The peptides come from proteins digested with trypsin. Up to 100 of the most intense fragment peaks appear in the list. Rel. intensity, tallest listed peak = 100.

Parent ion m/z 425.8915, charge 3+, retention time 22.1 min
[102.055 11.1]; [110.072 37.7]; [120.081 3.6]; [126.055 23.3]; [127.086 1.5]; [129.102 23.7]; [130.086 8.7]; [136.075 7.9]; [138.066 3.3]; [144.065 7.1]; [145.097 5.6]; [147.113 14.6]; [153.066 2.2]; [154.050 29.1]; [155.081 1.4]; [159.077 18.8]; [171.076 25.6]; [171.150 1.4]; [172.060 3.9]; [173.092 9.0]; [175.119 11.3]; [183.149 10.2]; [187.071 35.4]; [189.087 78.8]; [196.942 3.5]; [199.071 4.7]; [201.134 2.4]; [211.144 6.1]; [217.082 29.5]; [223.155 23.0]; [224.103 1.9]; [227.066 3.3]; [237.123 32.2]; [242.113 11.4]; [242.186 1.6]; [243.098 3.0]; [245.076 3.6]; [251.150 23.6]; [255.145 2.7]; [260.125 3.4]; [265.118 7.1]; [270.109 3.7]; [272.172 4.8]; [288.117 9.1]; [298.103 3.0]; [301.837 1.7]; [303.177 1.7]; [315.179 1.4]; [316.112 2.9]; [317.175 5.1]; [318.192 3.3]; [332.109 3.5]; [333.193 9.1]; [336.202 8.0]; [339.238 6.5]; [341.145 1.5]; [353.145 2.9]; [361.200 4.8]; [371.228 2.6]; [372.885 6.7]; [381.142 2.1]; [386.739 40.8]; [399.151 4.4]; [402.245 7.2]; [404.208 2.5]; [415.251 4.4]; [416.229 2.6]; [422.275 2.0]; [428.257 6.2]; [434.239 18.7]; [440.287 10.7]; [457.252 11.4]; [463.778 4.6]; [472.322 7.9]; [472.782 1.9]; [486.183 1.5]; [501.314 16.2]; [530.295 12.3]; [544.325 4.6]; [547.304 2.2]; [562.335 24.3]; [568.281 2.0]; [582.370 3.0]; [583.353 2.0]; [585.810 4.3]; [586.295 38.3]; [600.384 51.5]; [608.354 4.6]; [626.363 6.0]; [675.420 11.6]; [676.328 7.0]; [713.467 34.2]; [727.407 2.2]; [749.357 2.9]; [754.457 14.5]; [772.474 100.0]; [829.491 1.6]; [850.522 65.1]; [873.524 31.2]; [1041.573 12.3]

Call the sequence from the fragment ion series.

The uncharged mass of the precursor at m/z 425.8915 (3+) is 1274.653 Da.

y series | from C-terminus | start H2O + H+ (19.018):
y1 147.113: +128.095 = K
y2 333.193: +186.080 = W
y3 434.239: +101.046 = T
y4 562.335: +128.096 = K
y5 675.420: +113.085 = L/I
y6 772.474: +97.054 = P
y7 873.524: +101.050 = T
Last y ion to MH+: 402.14 = residues left unassigned

b ladder (N-terminus first), start = proton (1.007):
b2 217.082: +216.075 = a mass that would fit D + T, or E + S
b3 332.109: +115.027 = D

Joining the ladders at b 332.109 and y 873.524: 71.03 = A

That gives <216.075>DATPLKTWK; these steps do not settle the rest. Read L as L or I.

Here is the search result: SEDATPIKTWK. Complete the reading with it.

216.075: SE, 216.075 by calculation
The peptide's calculated mass is 1274.651 Da.

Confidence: confident
Labelled peaks:
102.055 → Imm-E
129.102 → y1-H2O
130.086 → y1-NH3
147.113 → y1
189.087 → a2
199.071 → b2-H2O
217.082 → b2
270.109 → int(DAT-H2O)
288.117 → int(DAT)
298.103 → int(EDA-H2O)
315.179 → y2-H2O
316.112 → int(EDA)
332.109 → b3
333.193 → y2
339.238 → int(PIK)
386.739 → y6^2
416.229 → y3-H2O
428.257 → y7-H2O^2
434.239 → y3
440.287 → int(TPIK)
463.778 → y8-H2O^2
472.782 → y8^2
486.183 → b5-H2O
530.295 → y9^2
544.325 → y4-H2O
562.335 → y4
585.810 → y10-H2O^2
626.363 → int(PIKTW)
675.420 → y5
754.457 → y6-H2O
772.474 → y6
873.524 → y7
1041.573 → y9-H2O